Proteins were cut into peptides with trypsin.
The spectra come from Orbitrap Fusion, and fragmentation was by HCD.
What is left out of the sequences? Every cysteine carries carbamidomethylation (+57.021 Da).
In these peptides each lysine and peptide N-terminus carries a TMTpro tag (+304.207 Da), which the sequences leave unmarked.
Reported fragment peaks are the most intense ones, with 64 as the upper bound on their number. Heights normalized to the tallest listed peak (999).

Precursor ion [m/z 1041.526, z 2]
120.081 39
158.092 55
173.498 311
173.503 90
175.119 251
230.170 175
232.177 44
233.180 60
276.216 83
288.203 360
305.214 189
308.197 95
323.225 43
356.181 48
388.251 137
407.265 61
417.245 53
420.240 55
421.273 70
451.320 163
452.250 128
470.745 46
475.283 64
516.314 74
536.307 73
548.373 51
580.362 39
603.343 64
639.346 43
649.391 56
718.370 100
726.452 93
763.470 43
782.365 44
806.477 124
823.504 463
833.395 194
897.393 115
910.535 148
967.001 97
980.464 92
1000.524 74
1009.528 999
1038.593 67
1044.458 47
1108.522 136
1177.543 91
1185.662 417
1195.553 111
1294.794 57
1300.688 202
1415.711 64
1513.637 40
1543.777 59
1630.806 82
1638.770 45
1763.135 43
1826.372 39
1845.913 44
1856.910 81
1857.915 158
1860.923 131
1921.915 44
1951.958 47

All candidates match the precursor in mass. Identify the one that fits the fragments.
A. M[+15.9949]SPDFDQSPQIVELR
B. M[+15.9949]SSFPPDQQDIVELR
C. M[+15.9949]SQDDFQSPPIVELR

(C)

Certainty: 99%
Peak labels: 175.119: y1+, 288.203: y2+, 417.245: y3+, 516.314: y4+, 726.452: y6+, 823.504: y7+, 910.535: y8+, 1038.593: y9+, 1185.662: y10+, 1300.688: y11+, 1415.711: y12+, 1543.777: y13+, 1630.806: y14+, 452.250: b1+, 782.365: b4+, 897.393: b5+, 1044.458: b6+, 158.092: y1-NH3+, 806.477: y7-NH3+, 475.283: b2-CH4SO+, 603.343: b3-CH4SO+, 718.370: b4-CH4SO+, 833.395: b5-CH4SO+, 980.464: b6-CH4SO+, 1108.522: b7-CH4SO+, 1195.553: b8-CH4SO+, 639.346: a3+, 1009.528: precursor-CH4SO++, 308.197: PPI internal, 407.265: PPIV internal, 536.307: PPIVE internal, 649.391: PPIVEL internal, 120.081: F immonium, 305.214: cleaved tag